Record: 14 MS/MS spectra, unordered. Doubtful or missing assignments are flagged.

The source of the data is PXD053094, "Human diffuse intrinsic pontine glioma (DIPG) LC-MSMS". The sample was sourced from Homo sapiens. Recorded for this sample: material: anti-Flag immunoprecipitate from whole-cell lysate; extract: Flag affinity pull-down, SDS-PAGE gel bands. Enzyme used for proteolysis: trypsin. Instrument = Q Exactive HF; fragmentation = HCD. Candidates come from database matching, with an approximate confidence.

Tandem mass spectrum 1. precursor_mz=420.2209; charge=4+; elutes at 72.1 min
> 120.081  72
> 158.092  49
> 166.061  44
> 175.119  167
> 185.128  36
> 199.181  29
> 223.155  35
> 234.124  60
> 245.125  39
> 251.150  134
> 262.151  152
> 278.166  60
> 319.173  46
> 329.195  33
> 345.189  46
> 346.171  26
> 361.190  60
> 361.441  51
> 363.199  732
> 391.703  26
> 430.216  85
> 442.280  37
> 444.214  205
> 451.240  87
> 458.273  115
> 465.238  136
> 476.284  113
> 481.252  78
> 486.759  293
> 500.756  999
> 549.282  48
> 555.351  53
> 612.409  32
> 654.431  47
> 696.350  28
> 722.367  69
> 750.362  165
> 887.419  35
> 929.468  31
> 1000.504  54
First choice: unassigned

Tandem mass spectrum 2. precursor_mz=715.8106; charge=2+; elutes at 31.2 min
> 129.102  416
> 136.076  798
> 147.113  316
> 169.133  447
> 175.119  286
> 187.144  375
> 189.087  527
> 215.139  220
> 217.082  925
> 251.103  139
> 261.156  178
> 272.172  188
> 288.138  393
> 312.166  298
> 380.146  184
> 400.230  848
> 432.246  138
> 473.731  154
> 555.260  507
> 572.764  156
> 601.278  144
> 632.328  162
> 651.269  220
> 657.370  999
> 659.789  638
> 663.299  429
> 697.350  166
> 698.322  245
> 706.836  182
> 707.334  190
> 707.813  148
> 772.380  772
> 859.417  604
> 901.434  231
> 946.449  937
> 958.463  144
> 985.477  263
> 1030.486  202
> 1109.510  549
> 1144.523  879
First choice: no reliable match

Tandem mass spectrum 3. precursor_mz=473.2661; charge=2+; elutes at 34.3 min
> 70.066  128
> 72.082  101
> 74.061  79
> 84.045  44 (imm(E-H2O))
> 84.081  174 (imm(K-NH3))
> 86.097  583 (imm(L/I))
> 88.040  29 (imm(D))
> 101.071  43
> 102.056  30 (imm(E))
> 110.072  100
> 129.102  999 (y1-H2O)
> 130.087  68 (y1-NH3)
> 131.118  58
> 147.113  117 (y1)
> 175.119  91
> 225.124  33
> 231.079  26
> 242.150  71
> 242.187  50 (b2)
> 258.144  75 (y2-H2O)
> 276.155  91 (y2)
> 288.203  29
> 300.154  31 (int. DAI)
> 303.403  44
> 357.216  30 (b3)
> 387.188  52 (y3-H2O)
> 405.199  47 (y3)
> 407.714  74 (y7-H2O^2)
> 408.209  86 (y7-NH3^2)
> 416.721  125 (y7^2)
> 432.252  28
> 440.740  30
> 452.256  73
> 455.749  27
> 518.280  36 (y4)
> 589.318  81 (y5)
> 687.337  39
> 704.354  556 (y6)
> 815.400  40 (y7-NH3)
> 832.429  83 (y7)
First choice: LKDAIEEK
Posterior probability: 99%
Error: -0.2 ppm

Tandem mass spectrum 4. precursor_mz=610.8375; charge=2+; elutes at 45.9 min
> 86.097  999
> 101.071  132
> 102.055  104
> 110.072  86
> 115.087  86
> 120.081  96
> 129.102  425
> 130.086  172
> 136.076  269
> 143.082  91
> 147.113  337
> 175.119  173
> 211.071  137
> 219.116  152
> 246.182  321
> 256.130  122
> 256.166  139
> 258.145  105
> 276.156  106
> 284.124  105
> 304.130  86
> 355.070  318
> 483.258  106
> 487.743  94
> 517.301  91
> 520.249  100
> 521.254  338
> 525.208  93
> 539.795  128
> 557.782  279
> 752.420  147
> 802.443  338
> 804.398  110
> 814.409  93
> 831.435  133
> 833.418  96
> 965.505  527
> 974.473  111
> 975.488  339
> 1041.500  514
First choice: no peptide assigned

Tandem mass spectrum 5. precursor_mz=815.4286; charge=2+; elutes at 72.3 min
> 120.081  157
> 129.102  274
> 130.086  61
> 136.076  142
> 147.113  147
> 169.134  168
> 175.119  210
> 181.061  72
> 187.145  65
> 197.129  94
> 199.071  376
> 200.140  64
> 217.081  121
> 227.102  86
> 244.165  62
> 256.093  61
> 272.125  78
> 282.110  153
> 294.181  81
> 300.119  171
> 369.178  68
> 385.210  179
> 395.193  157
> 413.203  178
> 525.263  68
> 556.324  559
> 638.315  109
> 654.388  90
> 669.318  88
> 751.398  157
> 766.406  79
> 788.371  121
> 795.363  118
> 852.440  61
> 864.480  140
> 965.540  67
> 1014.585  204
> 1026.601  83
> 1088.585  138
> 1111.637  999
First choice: no confident match

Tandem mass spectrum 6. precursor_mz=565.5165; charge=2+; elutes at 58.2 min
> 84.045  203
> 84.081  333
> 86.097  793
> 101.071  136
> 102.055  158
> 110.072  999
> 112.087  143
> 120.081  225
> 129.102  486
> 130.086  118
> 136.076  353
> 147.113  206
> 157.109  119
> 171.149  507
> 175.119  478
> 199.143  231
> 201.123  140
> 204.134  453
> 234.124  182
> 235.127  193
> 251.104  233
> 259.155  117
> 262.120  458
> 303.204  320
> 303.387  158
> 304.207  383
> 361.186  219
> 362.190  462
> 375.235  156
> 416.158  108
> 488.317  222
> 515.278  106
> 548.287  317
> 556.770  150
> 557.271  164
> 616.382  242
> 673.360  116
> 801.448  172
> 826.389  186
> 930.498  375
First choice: unknown

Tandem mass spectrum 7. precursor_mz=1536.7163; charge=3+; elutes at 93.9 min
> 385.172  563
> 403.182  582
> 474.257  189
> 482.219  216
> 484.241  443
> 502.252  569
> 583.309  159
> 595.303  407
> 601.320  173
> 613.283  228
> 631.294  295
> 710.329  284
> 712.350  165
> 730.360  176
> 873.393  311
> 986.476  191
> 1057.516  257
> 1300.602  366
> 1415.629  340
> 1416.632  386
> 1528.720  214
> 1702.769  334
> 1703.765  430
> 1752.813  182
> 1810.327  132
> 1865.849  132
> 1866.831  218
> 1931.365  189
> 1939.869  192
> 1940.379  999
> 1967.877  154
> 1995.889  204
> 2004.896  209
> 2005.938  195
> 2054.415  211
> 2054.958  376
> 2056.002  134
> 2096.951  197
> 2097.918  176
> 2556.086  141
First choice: unknown

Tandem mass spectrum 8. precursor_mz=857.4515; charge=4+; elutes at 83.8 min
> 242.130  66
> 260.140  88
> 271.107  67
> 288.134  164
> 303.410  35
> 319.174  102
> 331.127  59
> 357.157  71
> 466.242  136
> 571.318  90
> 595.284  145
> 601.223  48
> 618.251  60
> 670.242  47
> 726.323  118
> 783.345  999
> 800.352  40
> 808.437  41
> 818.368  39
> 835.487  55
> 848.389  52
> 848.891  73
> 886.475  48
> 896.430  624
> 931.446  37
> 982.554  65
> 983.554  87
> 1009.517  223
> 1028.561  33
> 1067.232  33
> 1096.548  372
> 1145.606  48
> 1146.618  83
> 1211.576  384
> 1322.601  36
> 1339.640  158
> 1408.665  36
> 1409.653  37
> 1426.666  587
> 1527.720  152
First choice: no peptide assigned

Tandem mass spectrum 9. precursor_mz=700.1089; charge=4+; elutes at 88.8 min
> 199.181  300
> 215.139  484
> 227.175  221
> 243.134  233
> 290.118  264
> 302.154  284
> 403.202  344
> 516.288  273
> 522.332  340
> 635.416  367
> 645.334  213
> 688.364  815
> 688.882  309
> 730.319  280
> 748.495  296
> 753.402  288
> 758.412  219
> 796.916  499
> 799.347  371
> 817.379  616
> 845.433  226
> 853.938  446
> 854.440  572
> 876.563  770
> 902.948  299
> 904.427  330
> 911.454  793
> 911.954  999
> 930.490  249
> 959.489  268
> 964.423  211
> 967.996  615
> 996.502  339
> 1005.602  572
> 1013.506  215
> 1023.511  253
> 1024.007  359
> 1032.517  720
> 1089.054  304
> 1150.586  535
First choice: no reliable match

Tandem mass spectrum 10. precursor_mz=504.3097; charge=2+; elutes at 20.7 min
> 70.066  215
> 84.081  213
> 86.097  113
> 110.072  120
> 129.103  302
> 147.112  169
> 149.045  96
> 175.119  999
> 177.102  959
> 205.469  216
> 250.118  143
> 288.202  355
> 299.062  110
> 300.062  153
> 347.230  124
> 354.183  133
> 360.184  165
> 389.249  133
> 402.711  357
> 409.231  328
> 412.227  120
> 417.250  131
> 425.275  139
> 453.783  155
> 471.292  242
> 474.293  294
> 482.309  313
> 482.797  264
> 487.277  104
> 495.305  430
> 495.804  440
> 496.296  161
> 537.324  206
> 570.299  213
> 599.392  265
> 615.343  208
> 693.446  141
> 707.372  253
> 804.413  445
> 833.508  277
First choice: unidentified

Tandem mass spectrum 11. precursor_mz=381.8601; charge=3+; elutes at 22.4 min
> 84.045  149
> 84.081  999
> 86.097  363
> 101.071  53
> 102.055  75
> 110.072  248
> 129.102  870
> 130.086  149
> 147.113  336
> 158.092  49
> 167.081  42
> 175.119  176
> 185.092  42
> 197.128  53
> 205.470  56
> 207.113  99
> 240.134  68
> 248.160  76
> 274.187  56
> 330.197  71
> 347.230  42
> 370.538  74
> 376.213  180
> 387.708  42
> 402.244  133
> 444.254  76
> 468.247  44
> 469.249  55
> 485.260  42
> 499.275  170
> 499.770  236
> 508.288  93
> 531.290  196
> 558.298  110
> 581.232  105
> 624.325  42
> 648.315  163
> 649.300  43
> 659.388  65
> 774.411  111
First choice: unassigned

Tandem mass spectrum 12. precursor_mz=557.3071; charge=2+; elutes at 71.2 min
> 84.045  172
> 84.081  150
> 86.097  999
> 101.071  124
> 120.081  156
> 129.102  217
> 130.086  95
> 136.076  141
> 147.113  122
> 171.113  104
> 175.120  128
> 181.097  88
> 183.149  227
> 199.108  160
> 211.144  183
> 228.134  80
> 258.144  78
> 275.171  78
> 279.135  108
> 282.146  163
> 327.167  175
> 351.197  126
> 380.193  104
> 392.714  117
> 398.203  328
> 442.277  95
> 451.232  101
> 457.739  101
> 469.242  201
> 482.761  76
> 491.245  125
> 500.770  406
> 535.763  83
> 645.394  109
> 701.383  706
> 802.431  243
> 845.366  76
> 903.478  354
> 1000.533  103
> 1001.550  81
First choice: no reliable match

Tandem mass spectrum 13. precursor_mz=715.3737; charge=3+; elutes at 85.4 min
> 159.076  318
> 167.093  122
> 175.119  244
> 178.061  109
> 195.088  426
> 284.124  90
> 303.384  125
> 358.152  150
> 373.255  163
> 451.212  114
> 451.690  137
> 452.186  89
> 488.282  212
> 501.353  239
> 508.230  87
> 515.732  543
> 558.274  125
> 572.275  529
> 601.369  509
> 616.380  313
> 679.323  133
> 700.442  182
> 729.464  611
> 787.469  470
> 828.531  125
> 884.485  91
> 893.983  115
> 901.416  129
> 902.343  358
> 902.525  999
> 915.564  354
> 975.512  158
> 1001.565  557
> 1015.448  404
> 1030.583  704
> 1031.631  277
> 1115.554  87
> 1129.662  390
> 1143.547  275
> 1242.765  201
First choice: no confident match

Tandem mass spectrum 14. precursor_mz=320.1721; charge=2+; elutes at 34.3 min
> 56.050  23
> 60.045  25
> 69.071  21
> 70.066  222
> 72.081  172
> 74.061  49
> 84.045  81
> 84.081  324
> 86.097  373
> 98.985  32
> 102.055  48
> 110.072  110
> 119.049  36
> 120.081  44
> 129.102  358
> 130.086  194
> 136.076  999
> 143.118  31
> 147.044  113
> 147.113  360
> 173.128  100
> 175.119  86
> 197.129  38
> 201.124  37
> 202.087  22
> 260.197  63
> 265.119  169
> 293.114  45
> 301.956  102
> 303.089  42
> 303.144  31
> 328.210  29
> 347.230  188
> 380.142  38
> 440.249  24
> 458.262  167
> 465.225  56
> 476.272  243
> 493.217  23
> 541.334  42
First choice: none found